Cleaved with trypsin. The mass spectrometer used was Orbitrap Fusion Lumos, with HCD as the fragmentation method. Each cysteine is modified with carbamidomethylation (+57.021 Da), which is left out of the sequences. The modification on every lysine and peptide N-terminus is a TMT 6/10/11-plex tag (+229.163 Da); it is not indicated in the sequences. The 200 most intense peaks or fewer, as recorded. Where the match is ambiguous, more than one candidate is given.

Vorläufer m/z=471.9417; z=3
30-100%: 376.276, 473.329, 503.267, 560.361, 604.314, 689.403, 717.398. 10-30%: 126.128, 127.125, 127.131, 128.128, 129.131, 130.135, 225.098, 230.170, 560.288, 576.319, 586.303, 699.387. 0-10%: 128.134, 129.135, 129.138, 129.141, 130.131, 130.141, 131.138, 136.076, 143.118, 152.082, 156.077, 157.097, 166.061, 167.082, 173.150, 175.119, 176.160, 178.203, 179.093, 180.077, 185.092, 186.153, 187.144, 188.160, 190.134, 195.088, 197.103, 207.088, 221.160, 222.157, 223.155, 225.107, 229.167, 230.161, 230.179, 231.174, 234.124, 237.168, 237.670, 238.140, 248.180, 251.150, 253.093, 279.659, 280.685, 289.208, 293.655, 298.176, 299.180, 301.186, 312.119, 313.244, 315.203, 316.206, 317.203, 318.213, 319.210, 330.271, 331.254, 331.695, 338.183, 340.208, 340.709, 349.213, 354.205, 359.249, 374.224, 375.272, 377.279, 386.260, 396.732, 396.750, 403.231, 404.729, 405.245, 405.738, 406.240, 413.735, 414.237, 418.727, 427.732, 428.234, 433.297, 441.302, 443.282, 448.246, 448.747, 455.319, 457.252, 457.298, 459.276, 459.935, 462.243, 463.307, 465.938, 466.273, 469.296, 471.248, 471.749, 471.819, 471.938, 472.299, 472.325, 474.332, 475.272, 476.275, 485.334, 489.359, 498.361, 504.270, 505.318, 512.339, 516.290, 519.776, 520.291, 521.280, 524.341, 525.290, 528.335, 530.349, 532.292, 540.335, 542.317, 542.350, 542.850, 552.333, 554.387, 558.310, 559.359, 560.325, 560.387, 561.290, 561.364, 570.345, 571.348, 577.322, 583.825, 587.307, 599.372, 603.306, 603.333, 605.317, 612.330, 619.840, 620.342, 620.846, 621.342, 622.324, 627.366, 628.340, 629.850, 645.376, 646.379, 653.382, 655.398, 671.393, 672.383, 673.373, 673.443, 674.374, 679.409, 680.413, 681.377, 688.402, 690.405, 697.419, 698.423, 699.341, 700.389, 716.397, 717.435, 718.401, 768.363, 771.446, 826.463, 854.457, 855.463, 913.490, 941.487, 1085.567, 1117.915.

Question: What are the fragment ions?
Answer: 604.314 b4+; 717.398 b5+; 503.267 b3+; 376.276 y1+; 689.403 a5+; 560.361 y3+; 230.170 intact tag; 576.319 a4+; 126.128 reporter; 127.125 reporter; 128.128 reporter; 129.131 reporter; 586.303 b4-H2O+; 127.131 reporter; 130.135 reporter; 699.387 b5-H2O+; 225.098 int. HS; 340.208 y4-H2O++; 129.138 reporter; 718.401 b5+ isotope; 605.317 b4+ isotope; 128.134 reporter; 475.272 a3+; 130.141 reporter; 131.138 reporter; 542.350 y3-H2O+; 374.224 b2+; 465.938 parent-H2O+++; 679.409 y4-H2O+; 690.405 a5+ isotope; 697.419 y4+; 237.168 y2++; 427.732 b6++; 317.203 b1+; 377.279 y1+ isotope; 561.364 y3+ isotope; 504.270 b3+ isotope; 197.103 int. HS-CO; 466.273 parent-H2O+++ isotope; 854.457 b6+; 577.322 a4+ isotope; 157.097 int. SP-CO; 587.307 b4-H2O+ isotope; 251.150 int. LH; 826.463 a6+; 700.389 b5-H2O+ isotope; 349.213 y4++; 207.088 int. HS-H2O; 340.709 y4-H2O++ isotope; 231.174 intact tag isotope; 289.208 a1+; 462.243 b7-H2O++; 359.249 y1-NH3+; 223.155 int. LH-CO; 338.183 int. LHS; 941.487 b7+; 698.423 y4+ isotope; 455.319 y2-H2O+; 129.141 reporter; 130.131 reporter; 519.776 b8++; 418.727 b6-H2O++; 167.082 int. SP-H2O; 476.275 a3+ isotope; 185.092 int. SP; 428.234 b6++ isotope; 855.463 b6+ isotope; 396.750 y5-H2O++; 913.490 a7+; 129.135 reporter; 680.413 y4-H2O+ isotope; 237.670 y2++ isotope; 280.685 y3++

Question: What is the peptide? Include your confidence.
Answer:
1. SGETLHSPK (0.99)

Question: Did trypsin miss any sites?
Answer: There are none.